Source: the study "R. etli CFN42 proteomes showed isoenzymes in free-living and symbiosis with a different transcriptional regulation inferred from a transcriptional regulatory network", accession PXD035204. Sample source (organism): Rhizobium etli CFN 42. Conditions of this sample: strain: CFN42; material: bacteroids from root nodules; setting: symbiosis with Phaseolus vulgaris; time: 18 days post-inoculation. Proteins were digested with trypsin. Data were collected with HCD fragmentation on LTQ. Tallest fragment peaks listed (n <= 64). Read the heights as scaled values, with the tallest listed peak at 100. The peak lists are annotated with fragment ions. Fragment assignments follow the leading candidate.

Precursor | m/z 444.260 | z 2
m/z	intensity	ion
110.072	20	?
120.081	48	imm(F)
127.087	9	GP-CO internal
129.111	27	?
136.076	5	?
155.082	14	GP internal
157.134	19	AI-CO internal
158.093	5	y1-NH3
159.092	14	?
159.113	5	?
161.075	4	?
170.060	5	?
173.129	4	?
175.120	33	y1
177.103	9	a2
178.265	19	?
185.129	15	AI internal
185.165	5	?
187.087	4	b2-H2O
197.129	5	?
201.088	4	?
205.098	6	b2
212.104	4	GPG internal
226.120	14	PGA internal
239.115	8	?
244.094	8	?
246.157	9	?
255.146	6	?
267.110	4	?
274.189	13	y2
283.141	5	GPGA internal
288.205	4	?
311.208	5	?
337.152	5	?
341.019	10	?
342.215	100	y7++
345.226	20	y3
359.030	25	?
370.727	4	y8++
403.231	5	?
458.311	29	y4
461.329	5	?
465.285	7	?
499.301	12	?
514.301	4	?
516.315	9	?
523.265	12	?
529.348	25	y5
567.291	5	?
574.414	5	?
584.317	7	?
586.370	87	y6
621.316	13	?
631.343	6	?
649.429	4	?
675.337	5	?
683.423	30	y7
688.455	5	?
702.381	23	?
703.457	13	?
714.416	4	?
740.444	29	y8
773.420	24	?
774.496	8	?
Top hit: FGPGAIAVR (99%)
PTMs: none; Formula: C41H66N12O10; Source protein: DNA mismatch repair protein MutL (mutL, Q2KBX7); Protein's organism: Rhizobium etli; Stretches of unproven order: none